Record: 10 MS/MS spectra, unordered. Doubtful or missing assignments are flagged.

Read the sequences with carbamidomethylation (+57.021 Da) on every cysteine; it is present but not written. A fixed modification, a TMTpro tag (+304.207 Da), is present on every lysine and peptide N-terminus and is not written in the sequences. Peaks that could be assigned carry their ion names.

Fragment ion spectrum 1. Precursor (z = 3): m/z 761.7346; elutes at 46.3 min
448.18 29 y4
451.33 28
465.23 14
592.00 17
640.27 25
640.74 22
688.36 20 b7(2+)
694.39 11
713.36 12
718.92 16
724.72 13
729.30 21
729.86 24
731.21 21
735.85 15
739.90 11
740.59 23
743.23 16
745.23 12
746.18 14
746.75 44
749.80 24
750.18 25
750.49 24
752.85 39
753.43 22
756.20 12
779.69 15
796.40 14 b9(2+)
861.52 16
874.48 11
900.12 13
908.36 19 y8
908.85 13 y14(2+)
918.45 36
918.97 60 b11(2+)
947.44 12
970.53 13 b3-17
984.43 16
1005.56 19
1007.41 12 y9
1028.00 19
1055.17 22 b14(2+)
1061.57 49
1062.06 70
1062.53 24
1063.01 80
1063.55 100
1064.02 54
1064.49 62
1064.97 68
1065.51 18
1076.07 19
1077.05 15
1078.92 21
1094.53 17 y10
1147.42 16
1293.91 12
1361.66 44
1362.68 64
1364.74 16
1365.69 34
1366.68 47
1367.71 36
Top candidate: YKSTTSVSEEDVSSR - 0.90
Elemental formula: C84[13C]14H161N21[15N]4O36
Precursor mass error: -3.0 ppm
Share of listed intensity explained: 13%
Protein match: PRKC apoptosis WT1 regulator protein (PAWR, Q96IZ0)
Residues whose order the peaks leave open: K2-T5, S8-E9, E10-D11, V12-S14

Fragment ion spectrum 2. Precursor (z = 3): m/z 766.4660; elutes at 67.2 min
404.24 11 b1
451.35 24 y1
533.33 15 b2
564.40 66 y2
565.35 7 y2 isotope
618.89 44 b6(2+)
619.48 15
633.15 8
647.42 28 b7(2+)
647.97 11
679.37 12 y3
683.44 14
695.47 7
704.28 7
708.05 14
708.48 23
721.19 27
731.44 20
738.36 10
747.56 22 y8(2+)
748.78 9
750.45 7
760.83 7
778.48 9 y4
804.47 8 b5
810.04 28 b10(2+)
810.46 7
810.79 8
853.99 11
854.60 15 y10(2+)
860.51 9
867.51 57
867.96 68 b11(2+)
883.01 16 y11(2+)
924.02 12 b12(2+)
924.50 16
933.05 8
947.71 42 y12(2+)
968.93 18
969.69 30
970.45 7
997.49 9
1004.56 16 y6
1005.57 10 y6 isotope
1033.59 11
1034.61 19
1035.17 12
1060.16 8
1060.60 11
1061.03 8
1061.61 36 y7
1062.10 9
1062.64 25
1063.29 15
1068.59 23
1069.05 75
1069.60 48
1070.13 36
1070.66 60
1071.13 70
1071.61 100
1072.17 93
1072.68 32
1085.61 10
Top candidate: VEGTLKGPEVDLK - 0.99
Elemental formula: C85[13C]21H180N18[15N]6O30
Precursor mass error: -2.7 ppm
Share of listed intensity explained: 32%
Protein match: Neuroblast differentiation-associated protein AHNAK (AHNAK, Q09666)
Residues whose order the peaks leave open: T4-L5, P8-E9

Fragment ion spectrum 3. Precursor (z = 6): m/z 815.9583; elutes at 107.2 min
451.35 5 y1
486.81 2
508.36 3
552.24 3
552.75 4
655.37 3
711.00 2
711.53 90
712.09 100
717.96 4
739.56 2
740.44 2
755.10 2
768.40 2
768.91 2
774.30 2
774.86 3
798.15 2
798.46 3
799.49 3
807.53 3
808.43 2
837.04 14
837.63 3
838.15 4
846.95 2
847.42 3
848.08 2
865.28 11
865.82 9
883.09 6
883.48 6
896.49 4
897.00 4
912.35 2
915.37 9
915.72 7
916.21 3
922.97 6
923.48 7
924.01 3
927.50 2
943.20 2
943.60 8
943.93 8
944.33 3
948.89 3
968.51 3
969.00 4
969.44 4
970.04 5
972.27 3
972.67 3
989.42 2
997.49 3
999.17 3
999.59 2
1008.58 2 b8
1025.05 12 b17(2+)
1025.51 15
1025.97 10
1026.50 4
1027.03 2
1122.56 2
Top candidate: DGNASGTTLLEALDCILPPTRPTDKPLRLPLQDVYK - 0.60

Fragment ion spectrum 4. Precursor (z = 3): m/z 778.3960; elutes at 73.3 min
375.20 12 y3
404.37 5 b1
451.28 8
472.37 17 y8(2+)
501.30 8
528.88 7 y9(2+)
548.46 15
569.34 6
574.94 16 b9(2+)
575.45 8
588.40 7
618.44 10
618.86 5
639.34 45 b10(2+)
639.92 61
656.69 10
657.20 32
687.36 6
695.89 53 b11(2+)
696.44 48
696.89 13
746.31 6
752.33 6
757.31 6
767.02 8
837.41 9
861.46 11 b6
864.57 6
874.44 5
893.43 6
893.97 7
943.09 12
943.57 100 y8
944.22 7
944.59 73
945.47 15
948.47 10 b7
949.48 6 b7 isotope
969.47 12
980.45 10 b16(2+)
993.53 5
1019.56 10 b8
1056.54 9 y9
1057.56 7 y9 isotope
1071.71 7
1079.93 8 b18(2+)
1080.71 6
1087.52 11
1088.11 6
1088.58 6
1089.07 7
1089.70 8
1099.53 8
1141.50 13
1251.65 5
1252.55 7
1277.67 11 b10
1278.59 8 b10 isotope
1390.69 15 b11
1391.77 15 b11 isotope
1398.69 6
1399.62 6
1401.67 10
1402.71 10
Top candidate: VGDGDLSAEEIPENEVSLR - 0.90
Elemental formula: C92[13C]7H162N24[15N]2O38
Precursor mass error: -2.4 ppm
Share of listed intensity explained: 41%
Protein match: Ribosomal RNA processing protein 1 homolog B (RRP1B, Q14684)
Residues whose order the peaks leave open: G2-L6, P12-V16, S17-L18

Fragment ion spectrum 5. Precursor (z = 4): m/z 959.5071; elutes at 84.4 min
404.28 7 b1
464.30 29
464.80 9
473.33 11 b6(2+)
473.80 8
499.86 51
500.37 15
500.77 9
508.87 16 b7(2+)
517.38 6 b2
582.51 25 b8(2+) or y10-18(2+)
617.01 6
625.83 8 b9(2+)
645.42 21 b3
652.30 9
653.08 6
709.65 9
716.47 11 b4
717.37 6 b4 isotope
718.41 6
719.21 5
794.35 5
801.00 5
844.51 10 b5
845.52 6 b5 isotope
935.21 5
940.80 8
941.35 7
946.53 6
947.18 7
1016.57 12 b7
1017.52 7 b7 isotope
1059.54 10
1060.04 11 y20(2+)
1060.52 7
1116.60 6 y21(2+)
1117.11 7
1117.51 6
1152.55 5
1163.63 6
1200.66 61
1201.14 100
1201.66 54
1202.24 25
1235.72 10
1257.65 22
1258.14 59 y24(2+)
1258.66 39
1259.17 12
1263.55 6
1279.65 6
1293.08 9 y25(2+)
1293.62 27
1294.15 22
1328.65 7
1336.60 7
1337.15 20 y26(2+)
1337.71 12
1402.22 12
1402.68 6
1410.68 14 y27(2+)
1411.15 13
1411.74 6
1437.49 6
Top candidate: VIQAQTAFSANPANPAILSEASAPIPHDGNLYPR - 0.90
Elemental formula: C165[13C]7H269N45[15N]2O52
Precursor mass error: -0.8 ppm
Share of listed intensity explained: 27%
Protein match: Syntenin-1 (SDCBP, O00560)
Residues whose order the peaks leave open: N11-A13, P15-R34

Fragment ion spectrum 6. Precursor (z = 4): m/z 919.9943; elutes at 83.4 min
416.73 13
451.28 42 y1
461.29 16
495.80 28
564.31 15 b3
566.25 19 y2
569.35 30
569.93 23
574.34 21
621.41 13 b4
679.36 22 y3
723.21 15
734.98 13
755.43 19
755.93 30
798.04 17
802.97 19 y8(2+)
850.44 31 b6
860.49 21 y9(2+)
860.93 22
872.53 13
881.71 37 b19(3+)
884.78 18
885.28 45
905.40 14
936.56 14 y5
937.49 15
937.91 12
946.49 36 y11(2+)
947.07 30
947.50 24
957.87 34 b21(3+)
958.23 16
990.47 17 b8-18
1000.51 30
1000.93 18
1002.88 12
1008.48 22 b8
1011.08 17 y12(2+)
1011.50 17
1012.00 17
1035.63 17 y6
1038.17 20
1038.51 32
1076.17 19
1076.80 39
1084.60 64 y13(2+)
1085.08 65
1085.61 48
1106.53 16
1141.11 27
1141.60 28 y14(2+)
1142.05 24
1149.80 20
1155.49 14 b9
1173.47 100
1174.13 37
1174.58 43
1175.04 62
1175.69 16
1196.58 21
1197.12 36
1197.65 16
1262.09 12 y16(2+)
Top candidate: GTTGTQASFLQLFEGDDHKVEQLDK - 0.99
Elemental formula: C144[13C]21H261N35[15N]6O52
Precursor mass error: -2.3 ppm
Share of listed intensity explained: 30%
Protein match: Adenylosuccinate lyase (ADSL, P30566)
Residues whose order the peaks leave open: G1-T3, T5-Q6, A7-S8, L10-Q11, G15-D16, H18-K19

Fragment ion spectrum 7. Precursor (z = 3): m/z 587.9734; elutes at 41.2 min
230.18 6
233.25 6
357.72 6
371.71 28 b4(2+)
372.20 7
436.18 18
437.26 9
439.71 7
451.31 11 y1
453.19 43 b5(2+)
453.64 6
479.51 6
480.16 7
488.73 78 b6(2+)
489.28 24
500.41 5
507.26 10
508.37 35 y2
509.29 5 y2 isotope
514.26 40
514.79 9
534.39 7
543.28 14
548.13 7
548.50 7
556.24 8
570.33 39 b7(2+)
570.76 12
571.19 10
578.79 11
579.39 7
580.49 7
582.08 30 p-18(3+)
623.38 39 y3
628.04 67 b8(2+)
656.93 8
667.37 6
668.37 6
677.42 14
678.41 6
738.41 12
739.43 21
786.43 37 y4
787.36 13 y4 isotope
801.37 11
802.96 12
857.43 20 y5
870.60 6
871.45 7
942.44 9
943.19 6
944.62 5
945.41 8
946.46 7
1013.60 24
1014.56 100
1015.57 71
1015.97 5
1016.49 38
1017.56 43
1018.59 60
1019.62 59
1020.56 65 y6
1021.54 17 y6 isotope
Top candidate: GHDQYAYDGK - 0.99
Elemental formula: C66[13C]14H118N16[15N]4O24
Precursor mass error: +0.3 ppm
Share of listed intensity explained: 40%
Protein match: HLA class I histocompatibility antigen, B alpha chain (HLA-B, P01889)
Residues whose order the peaks leave open: G1-Q4

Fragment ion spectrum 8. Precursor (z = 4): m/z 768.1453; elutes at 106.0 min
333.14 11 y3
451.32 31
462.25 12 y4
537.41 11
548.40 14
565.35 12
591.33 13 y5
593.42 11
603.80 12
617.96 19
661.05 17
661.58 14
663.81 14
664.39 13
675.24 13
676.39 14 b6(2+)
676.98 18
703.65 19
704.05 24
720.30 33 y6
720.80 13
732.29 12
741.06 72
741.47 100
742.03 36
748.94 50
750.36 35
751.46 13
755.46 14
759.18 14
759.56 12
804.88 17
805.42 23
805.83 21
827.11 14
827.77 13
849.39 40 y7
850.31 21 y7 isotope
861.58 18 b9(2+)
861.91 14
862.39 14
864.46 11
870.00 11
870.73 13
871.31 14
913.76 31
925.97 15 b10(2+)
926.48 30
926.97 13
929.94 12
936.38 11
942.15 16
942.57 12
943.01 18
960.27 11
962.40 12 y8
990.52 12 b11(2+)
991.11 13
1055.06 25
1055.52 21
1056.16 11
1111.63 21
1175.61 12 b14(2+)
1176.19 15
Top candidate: KMQQNIQELEEQLEEEESAR - 0.99
Elemental formula: C116[13C]14H215N31[15N]4O47S
Precursor mass error: -2.0 ppm
Share of listed intensity explained: 17%
Protein match: Myosin-9 (MYH9, P35579)
Residues whose order the peaks leave open: K1-I6, Q7-L9, S18-R20

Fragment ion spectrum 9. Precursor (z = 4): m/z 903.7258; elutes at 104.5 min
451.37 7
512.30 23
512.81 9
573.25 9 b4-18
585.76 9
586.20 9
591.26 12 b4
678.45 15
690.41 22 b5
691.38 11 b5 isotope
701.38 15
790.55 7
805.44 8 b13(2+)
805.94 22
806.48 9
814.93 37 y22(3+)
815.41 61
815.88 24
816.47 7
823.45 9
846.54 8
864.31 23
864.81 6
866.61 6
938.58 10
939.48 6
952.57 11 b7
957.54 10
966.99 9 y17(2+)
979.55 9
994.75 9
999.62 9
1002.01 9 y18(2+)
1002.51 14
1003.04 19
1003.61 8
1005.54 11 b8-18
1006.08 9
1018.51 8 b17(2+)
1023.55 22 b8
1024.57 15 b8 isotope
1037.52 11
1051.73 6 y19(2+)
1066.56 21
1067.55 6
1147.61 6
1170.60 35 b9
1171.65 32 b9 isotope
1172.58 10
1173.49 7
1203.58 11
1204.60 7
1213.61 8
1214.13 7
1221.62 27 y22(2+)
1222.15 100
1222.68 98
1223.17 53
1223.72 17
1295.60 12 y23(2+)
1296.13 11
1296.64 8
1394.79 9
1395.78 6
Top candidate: GAGTVFDAFPDQVAIQLNDTHPALAIPELMR - 0.90
Elemental formula: C156[13C]7H256N40[15N]2O48S
Precursor mass error: -1.0 ppm
Share of listed intensity explained: 28%
Protein match: Glycogen phosphorylase, liver form (PYGL, P06737)
Residues whose order the peaks leave open: G1-T4, F6-D7, P10-Q12, I15-L17, N18-R31

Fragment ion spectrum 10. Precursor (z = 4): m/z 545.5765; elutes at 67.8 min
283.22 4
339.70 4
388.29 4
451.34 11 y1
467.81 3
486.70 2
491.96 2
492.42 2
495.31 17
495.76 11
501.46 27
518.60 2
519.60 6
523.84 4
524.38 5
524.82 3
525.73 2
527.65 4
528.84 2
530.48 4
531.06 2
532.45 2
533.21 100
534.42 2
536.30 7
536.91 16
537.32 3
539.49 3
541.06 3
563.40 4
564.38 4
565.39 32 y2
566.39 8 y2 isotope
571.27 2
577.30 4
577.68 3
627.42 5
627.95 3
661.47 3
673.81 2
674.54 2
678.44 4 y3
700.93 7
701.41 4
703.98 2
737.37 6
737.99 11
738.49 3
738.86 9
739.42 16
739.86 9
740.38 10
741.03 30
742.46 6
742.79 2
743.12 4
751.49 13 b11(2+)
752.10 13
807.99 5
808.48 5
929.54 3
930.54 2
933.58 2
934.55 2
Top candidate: TRPAANPIQFTLNK - 0.90
Elemental formula: C86[13C]14H165N23[15N]4O26
Precursor mass error: -0.1 ppm
Share of listed intensity explained: 14%
Protein match: Ribonucleoside-diphosphate reductase large subunit (RRM1, P23921)
Residues whose order the peaks leave open: T1-T11

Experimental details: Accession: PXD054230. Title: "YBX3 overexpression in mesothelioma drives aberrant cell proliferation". organism=Homo sapiens. OOPS (AGPC phase partition) interfaces and inputs solubilised in RapiGest, reduced, alkylated, trypsin digested, TMTpro labelled, high-pH reverse-phase fractionated; nano-LC C18 on Orbitrap Eclipse, DDA with TMT MS2/MS3. Proteins were subjected to digestion with trypsin. Fragmentation by CID. Fragment m/z values are accurate only to about 0.5.